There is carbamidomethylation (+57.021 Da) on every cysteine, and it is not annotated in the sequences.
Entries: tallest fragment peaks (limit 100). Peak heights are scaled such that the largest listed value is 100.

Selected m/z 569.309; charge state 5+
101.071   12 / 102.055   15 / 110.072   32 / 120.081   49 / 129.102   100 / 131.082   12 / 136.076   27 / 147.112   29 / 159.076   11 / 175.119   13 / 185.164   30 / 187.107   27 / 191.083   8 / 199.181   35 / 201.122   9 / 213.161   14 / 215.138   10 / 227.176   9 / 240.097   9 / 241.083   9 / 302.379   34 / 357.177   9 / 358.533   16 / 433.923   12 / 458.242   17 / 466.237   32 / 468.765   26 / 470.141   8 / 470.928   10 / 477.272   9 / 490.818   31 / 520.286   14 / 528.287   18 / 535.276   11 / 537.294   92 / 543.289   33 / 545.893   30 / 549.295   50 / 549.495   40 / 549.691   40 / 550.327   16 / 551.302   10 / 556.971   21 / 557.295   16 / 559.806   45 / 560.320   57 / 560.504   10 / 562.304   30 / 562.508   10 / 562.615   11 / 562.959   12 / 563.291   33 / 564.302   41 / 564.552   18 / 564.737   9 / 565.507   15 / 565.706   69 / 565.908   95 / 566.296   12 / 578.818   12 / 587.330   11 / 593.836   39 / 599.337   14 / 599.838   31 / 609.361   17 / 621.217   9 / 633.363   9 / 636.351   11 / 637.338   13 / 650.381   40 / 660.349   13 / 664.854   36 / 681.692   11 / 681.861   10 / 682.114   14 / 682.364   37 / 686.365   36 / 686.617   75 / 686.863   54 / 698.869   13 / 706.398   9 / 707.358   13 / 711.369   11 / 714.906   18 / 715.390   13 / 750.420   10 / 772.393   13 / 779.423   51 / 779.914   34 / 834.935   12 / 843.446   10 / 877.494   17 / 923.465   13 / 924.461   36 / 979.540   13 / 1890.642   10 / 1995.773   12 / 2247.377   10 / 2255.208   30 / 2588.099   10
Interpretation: VSDKEKIDQLQEELLHTQLKYQR selected as M+1 [90%]
Calculated mass: 2840.5032 Da; Share of listed intensity explained: 36%; Bonds covered: 12 of 22; Protein: Dynamin-like GTPase OPA1, mitochondrial (OPA1, O60313); Precursor neutral mass: 2841.509 Da (M+1 peak); Order not shown by the fragments: D3-D8, Q9-L10, T17-K20, Y21-Q22
Interpreted peaks: {"101.071": "imm Q", "102.055": "imm E", "110.072": "imm H", "136.076": "imm Y", "175.119": "y(1)", "187.107": "b(2)", "357.177": "int IDQ", "358.533": "y(8)+++", "433.923": "y(10)+++", "458.242": "b(8)++", "466.237": "y(3)", "468.765": "y(7)++", "528.287": "y(8)-H2O++", "537.294": "y(8)++", "549.295": "y(22)^5", "549.495": "y(22)^5 isotope", "549.691": "y(22)^5 2nd isotope", "565.507": "p-H2O^5", "565.706": "p-NH3^5", "565.908": "p-NH3^5 isotope", "578.818": "b(10)++", "593.836": "y(9)++", "650.381": "y(10)++", "706.398": "y(11)-NH3++", "707.358": "b(12)++", "714.906": "y(11)++", "779.423": "y(12)++", "834.935": "y(13)-NH3++", "843.446": "y(13)++"}

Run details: Source organism: Homo sapiens. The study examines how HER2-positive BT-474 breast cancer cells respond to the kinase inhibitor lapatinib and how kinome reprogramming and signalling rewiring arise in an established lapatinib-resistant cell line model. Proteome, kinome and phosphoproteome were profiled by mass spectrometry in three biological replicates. Proteins were digested with trypsin. The fragmentation method was HCD.